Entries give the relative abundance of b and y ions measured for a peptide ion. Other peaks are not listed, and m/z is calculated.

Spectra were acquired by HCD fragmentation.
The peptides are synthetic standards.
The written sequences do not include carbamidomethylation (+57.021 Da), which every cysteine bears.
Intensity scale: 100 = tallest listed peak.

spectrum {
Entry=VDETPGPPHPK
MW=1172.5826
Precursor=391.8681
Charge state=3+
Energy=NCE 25
147.113 (2.0) = y1
215.103 (21.0) = b2
244.166 (28.0) = y2
288.169 (17.0) = y5 2+
316.679 (2.0) = y6 2+
344.145 (6.0) = b3
365.206 (100.0) = y7 2+
381.224 (3.0) = y3
415.730 (20.0) = y8 2+
445.193 (16.0) = b4
478.277 (26.0) = y4
480.251 (2.0) = y9 2+
537.764 (10.0) = y10 2+
575.330 (32.0) = y5
599.267 (7.0) = b6
632.352 (25.0) = y6
729.404 (67.0) = y7
830.452 (4.0) = y8
}

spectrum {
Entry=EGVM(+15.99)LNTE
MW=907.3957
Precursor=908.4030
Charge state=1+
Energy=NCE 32
187.071 (12.1) = b2
249.108 (24.2) = y2
286.140 (57.6) = b3
363.151 (15.1) = y3
433.175 (100.0) = b4
476.235 (9.1) = y4
546.259 (33.3) = b5
623.271 (12.1) = y5
660.302 (15.1) = b6
}

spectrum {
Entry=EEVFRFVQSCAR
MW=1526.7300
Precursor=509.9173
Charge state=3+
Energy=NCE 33
175.119 (13.0) = y1
246.156 (7.0) = y2
247.113 (2.0) = y4 2+
259.092 (9.0) = b2
406.187 (10.0) = y3
493.219 (56.0) = y4
512.261 (27.0) = y8 2+
585.795 (100.0) = y9 2+
621.277 (56.0) = y5
635.330 (96.0) = y10 2+
661.330 (1.0) = b5
699.851 (15.0) = y11 2+
720.346 (7.0) = y6
808.399 (1.0) = b6
867.414 (9.0) = y7
}

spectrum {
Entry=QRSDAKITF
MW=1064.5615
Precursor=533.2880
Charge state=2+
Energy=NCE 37
166.086 (40.0) = y1
267.134 (47.0) = y2
285.167 (4.0) = b2
343.683 (6.0) = b6 2+
372.199 (3.0) = b3
380.218 (2.0) = y3
400.225 (25.0) = b7 2+
450.749 (12.0) = b8 2+
487.226 (49.0) = b4
558.263 (47.0) = b5
579.350 (1.0) = y5
686.358 (100.0) = b6
799.442 (14.0) = b7
}

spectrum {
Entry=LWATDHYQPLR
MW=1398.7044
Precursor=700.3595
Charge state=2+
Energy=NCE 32
175.119 (26.8) = y1
288.203 (2.4) = y2
300.171 (54.9) = b2
371.208 (11.0) = b3
385.256 (46.3) = y3
407.222 (20.7) = y6 2+
464.735 (7.3) = y7 2+
472.255 (1.2) = b4
513.314 (25.6) = y4
515.259 (26.8) = y8 2+
550.778 (58.5) = y9 2+
587.282 (3.7) = b5
643.817 (56.1) = y10 2+
676.378 (42.7) = y5
724.341 (7.3) = b6
813.437 (64.6) = y6
887.405 (6.1) = b7
928.464 (30.5) = y7
1015.463 (9.8) = b8
1029.511 (45.1) = y8
1100.548 (100.0) = y9
1112.516 (2.4) = b9
1225.600 (2.4) = b10
1286.628 (6.1) = y10
}

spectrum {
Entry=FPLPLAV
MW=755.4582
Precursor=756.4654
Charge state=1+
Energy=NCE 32
189.123 (6.0) = y2
245.128 (34.0) = b2
302.207 (6.0) = y3
358.213 (19.0) = b3
399.260 (100.0) = y4
455.265 (11.0) = b4
512.344 (8.0) = y5
568.349 (9.0) = b5
609.397 (5.0) = y6
639.386 (11.0) = b6
}

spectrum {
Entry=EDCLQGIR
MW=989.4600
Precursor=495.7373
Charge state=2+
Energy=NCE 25
175.119 (27.0) = y1
245.077 (8.0) = b2
288.203 (7.0) = y2
293.687 (1.0) = y5 2+
345.224 (100.0) = y3
373.703 (19.0) = y6 2+
405.107 (13.0) = b3
431.216 (3.0) = y7 2+
473.283 (83.0) = y4
518.192 (3.0) = b4
586.367 (36.0) = y5
646.250 (2.0) = b5
746.398 (24.0) = y6
816.356 (1.0) = b7
861.425 (5.0) = y7
}

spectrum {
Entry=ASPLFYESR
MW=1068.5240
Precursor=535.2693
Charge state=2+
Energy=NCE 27
159.076 (5.0) = b2
256.129 (2.0) = b3
262.151 (5.0) = y2
369.213 (2.0) = b4
391.194 (3.0) = y3
456.235 (100.0) = y7 2+
499.751 (4.0) = y8 2+
516.282 (1.0) = b5
554.257 (14.0) = y4
701.325 (40.0) = y5
814.409 (10.0) = y6
911.462 (13.0) = y7
}

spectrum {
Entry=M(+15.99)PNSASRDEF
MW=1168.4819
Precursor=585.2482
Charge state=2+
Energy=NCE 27
166.086 (38.1) = y1
245.095 (47.6) = b2
359.138 (16.7) = b3
406.183 (4.8) = y7 2+
410.156 (2.4) = y3
438.187 (7.1) = b8 2+
446.170 (11.9) = b4
463.204 (4.8) = y8 2+
502.709 (54.8) = b9 2+
511.731 (76.2) = y9 2+
517.208 (7.1) = b5
566.257 (16.7) = y4
653.289 (64.3) = y5
724.326 (50.0) = y6
760.341 (7.1) = b7
811.358 (100.0) = y7
875.368 (4.8) = b8
925.401 (100.0) = y8
1004.410 (7.1) = b9
1022.454 (50.0) = y9
}

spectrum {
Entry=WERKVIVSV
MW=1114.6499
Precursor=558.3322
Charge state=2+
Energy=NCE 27
118.086 (7.0) = y1
205.118 (64.0) = y2
304.187 (13.0) = y3
316.129 (6.0) = b2
350.200 (3.0) = b5 2+
400.771 (7.0) = y7 2+
406.742 (12.0) = b6 2+
417.271 (2.0) = y4
456.277 (100.0) = b7 2+
465.293 (2.0) = y8 2+
499.793 (47.0) = b8 2+
600.325 (3.0) = b4
699.394 (20.0) = b5
800.535 (7.0) = y7
812.478 (55.0) = b6
911.546 (58.0) = b7
929.578 (3.0) = y8
998.578 (7.0) = b8
}

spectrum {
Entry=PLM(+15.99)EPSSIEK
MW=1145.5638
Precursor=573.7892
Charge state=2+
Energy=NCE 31
147.113 (64.0) = y1
211.144 (74.0) = b2
276.155 (26.0) = y2
330.682 (3.0) = y6 2+
358.180 (47.0) = b3
389.239 (7.0) = y3
468.721 (12.0) = y8 2+
476.271 (6.0) = y4
487.222 (33.0) = b4
525.263 (20.0) = y9 2+
563.304 (5.0) = y5
660.356 (100.0) = y6
671.307 (4.0) = b6
758.339 (16.0) = b7
789.399 (45.0) = y7
871.423 (4.0) = b8
936.434 (88.0) = y8
1000.466 (4.0) = b9
1049.518 (28.0) = y9
}